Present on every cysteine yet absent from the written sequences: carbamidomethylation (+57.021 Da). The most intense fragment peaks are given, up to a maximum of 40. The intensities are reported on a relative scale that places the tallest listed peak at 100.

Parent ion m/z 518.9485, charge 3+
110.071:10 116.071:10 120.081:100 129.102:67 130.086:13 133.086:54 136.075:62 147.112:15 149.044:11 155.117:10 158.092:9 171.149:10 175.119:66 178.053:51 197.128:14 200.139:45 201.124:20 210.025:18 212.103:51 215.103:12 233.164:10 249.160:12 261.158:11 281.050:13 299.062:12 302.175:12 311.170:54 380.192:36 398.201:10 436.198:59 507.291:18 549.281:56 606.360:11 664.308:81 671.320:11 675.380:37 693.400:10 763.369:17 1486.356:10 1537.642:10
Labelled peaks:
y1+ +R: 175.119
y3+ +TC: 436.198
y4+ +L: 549.281
y5+ +D: 664.308
y6+ +V: 763.369
b2+ +VP: 197.128
b5+ +VPN: 507.291
b6+ +V: 606.360
b7+ +S: 693.400
y1-NH3+: 158.092
b7-H2O+: 675.380
internal-VPN: 311.170
internal-PNVS: 398.201
Assignment: VPVPNVSVVDLTCR
ID confidence: high
Calculated monoisotopic mass: 1553.8236 Da
Precursor error: +0.1 ppm
Bond coverage: 9 of 13
Protein's organism: Xenopus laevis
Neutral mass: 1553.824 Da
Order taken from the database: V1-P2, V3-N5, T12-C13

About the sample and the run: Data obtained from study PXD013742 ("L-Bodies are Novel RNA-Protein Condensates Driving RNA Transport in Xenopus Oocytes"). Species: Xenopus laevis. The study isolates L-bodies, RNA-protein condensates involved in RNA localization in Xenopus oocytes, and characterizes their proteome. Cross-linked stage II oocyte lysate was separated by size-exclusion chromatography, and void-volume fraction pools were immunoprecipitated with antibodies against an hnRNP protein or Staufen, or with control IgG, for LC-MS/MS. Sample conditions: material: oocyte lysate, cross-linked, size-exclusion void-volume fractions; time: stage II oocyte; treatment: control IgG immunoprecipitation. Protein digestion was performed with trypsin. MS instrument: Q Exactive.